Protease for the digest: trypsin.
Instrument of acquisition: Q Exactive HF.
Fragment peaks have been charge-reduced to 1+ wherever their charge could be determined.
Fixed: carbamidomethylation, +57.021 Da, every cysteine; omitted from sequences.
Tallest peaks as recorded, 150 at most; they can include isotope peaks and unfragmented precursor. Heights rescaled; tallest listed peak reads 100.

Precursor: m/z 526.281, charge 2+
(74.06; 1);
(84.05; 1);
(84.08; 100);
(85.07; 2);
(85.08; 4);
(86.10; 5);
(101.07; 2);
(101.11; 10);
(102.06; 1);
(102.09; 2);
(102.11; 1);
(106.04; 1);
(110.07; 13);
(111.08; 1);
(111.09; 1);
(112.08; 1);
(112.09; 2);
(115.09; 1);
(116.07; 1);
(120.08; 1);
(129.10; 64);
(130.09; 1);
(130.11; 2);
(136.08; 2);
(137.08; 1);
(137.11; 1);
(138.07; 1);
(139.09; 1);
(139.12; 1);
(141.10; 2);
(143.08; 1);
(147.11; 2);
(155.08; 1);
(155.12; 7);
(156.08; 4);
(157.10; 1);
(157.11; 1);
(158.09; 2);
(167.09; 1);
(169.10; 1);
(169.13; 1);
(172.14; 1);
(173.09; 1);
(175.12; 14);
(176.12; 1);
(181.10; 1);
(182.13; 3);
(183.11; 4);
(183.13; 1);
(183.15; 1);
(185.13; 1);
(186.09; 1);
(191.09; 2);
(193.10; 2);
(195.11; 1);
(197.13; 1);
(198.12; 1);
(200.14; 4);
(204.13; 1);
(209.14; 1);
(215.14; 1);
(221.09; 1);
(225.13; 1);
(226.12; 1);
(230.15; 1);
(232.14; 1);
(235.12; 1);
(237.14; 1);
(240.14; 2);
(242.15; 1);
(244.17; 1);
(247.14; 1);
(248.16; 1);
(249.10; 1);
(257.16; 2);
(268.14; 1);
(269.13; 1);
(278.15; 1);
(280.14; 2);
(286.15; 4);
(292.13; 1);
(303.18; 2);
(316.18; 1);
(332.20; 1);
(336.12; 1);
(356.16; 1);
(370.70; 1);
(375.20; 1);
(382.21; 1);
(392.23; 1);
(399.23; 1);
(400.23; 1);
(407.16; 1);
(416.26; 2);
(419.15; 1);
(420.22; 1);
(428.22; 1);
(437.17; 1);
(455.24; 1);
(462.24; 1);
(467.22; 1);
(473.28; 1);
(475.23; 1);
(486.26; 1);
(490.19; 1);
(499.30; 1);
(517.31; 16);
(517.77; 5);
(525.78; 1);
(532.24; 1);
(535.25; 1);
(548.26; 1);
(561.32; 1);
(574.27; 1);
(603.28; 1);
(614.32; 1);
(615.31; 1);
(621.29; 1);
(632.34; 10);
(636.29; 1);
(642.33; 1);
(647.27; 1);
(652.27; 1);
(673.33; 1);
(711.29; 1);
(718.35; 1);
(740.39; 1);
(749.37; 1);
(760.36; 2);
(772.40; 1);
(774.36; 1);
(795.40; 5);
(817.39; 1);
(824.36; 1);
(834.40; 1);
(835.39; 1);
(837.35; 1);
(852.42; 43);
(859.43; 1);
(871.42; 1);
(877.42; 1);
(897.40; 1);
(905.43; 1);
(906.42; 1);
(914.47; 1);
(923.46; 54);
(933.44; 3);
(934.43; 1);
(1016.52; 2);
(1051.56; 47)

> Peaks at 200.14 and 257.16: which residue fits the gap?
The observed gap, 57.02, agrees with the residue mass of glycine (G), 57.02.

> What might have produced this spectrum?
KAGYDTIQR - 99%

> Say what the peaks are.
imm(T) 74.06
imm(Q-NH3) 84.05
imm(K-NH3) 84.08
imm(K-NH3) M+1 85.08
imm(L/I) 86.10
imm(Q) 101.07
a(1) 101.11
a(1) M+1 102.11
imm(R-NH3) 112.09
imm(Y) 136.08
imm(Y) M+1 137.08
y(1)-H2O 157.11
y(1)-NH3 158.09
a(2) 172.14
y(1) 175.12
y(1) M+1 176.12
b(2)-H2O 182.13
b(2)-NH3 183.11
b(2)-H2O M+1 183.13
internal-GY-CO 193.10
internal-TI-H2O 197.13
b(2) 200.14
internal-TI 215.14
internal-GY 221.09
b(3)-NH3 240.14
internal-IQ 242.15
b(3) 257.16
y(2)-NH3 286.15
internal-AGY 292.13
y(2) 303.18
internal-GYD 336.12
y(3)-NH3 399.23
internal-AGYD 407.16
y(3) 416.26
internal-GYDT 437.17
y(4)-H2O 499.30
y(4) 517.31
precursor-NH3 2+ 517.77
b(5) 535.25
y(5)-NH3 615.31
y(5) 632.34
y(6) 795.40
y(7)-H2O 834.40
y(7)-NH3 835.39
y(7) 852.42
b(8)-H2O 859.43
y(8) 923.46
precursor 1051.56

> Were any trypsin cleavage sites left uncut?
Yes: after K1 (1 in all).

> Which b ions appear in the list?
b2, b3 and b5.

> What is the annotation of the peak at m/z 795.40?
It is y(6) at m/z 795.40: the last 6 residues (YDTIQR), charge 1+.

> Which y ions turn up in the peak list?
y1, y2, y3, y4, y5, y6, y7 and y8.